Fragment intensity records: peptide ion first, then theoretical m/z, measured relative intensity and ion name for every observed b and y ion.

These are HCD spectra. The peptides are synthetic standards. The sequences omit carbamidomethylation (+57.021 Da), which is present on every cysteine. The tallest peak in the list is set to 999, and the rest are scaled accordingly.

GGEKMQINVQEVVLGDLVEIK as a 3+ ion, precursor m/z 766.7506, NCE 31
773.440 999 (y7)
886.524 627 (y8)
985.593 520 (y9)
607.795 403 (b11++)
744.371 281 (b7)
858.414 253 (b8)
631.287 223 (b6)
479.245 212 (b9++)
957.482 210 (b9)
389.239 180 (y3)
1084.661 170 (y10)
1213.704 163 (y11)
147.113 142 (y1)
601.392 140 (y5)
657.330 136 (b12++)
716.419 129 (y6)
429.711 128 (b8++)
260.197 124 (y2)
1214.583 120 (b11)
488.308 90 (y4)
543.274 79 (b10++)
1341.762 36 (y12)
1313.652 30 (b12)
503.228 25 (b5)
372.188 25 (b4)
244.093 23 (b3)
706.864 23 (b13++)
372.689 20 (b7++)

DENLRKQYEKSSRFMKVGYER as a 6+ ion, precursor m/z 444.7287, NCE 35
524.246 999 (y4)
175.119 567 (y1)
304.162 346 (y2)
453.899 272 (y11+++)
467.225 245 (y3)
680.346 229 (y11++)
623.315 189 (y5)
593.966 167 (y14+++)
496.598 145 (y12+++)
744.393 110 (y12++)
376.208 91 (y6++)
245.077 90 (b2)
594.636 87 (b14+++)
312.161 78 (y5++)
424.889 73 (y10+++)
539.612 65 (y13+++)
234.116 54 (y3++)
751.410 52 (y6)
808.914 50 (y13++)
515.263 49 (y8++)
636.830 41 (y10++)
441.729 32 (y7++)
679.351 30 (y16+++)
262.627 23 (y4++)
442.733 17 (b7++)

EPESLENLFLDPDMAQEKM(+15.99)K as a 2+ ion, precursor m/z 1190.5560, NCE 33
1093.502 999 (y9)
1208.529 265 (y10)
881.422 237 (y7)
1468.681 147 (y12)
556.261 129 (b5)
750.381 125 (y6)
912.431 123 (b8)
1287.610 118 (b11)
1321.613 110 (y11)
1126.035 85 (y19++)
443.177 80 (b4)
294.148 79 (y2)
685.304 77 (b6)
551.286 73 (y4)
147.113 54 (y1)